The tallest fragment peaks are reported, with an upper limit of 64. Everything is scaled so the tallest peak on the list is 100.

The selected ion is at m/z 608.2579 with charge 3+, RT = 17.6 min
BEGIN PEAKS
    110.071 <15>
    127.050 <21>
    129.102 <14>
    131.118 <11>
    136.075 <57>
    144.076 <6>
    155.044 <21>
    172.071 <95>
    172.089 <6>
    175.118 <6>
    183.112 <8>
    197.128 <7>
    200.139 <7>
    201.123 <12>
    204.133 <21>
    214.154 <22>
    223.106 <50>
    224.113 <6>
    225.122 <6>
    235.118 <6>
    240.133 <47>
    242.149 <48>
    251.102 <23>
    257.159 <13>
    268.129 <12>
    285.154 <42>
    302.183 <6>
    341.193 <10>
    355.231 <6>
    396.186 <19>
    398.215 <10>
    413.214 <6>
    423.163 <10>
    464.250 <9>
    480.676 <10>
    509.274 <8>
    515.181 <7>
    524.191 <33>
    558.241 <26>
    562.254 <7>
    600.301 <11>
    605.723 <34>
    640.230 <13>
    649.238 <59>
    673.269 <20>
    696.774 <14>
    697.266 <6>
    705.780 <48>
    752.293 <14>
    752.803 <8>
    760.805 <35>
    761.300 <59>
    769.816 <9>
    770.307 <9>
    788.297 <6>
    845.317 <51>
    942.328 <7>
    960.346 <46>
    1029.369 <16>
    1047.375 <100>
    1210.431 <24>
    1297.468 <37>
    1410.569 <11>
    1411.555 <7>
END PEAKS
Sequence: GNIQLSYSDGDDC[+57.0215]GHGK (0.99)
Theoretical neutral mass: 1821.7588 Da; Share of listed intensity explained: 85%; Taxon: Homo sapiens; Observed mass: 1821.752 Da
Peak annotations:
BEGIN PEAKS
    110.071 <15> (immonium H)
    127.050 <21> (?)
    129.102 <14> (y1-H2O+)
    131.118 <11> (?)
    136.075 <57> (immonium Y)
    144.076 <6> (a2+)
    155.044 <21> (b2-NH3+)
    172.071 <95> (b2+)
    172.089 <6> (?)
    175.118 <6> (?)
    183.112 <8> (int LS-H2O)
    197.128 <7> (?)
    200.139 <7> (?)
    201.123 <12> (int LS)
    204.133 <21> (y2+)
    214.154 <22> (int IQ-CO)
    223.106 <50> (int SY-CO)
    224.113 <6> (?)
    225.122 <6> (?)
    235.118 <6> (?)
    240.133 <47> (?)
    242.149 <48> (int IQ)
    251.102 <23> (int SY)
    257.159 <13> (a3+)
    268.129 <12> (b3-NH3+)
    285.154 <42> (b3+)
    302.183 <6> (?)
    341.193 <10> (y3+)
    355.231 <6> (int IQL)
    396.186 <19> (b4-NH3+)
    398.215 <10> (y4+)
    413.214 <6> (b4+)
    423.163 <10> (y8++)
    464.250 <9> (?)
    480.676 <10> (y9++)
    509.274 <8> (b5-NH3+)
    515.181 <7> (y10-H2O++)
    524.191 <33> (y10++)
    558.241 <26> (y5+)
    562.254 <7> (?)
    600.301 <11> (?)
    605.723 <34> (y11++)
    640.230 <13> (y12-H2O++)
    649.238 <59> (y12++)
    673.269 <20> (y6+)
    696.774 <14> (y13-H2O++)
    697.266 <6> (y13-NH3++)
    705.780 <48> (y13++)
    752.293 <14> (?)
    752.803 <8> (?)
    760.805 <35> (y14-H2O++)
    761.300 <59> (y14-NH3++)
    769.816 <9> (y14++)
    770.307 <9> (?)
    788.297 <6> (y7+)
    845.317 <51> (y8+)
    942.328 <7> (y9-H2O+)
    960.346 <46> (y9+)
    1029.369 <16> (y10-H2O+)
    1047.375 <100> (y10+)
    1210.431 <24> (y11+)
    1297.468 <37> (y12+)
    1410.569 <11> (?)
    1411.555 <7> (?)
END PEAKS

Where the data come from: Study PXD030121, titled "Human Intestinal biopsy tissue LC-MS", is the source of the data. Organism of origin: Homo sapiens. The sample: material: colon biopsy tissue; clinical group: severe ulcerative colitis; treatment: none (no infliximab history). Cleaved with trypsin. The instrument in this experiment was Orbitrap Exploris 480; ions were fragmented by HCD.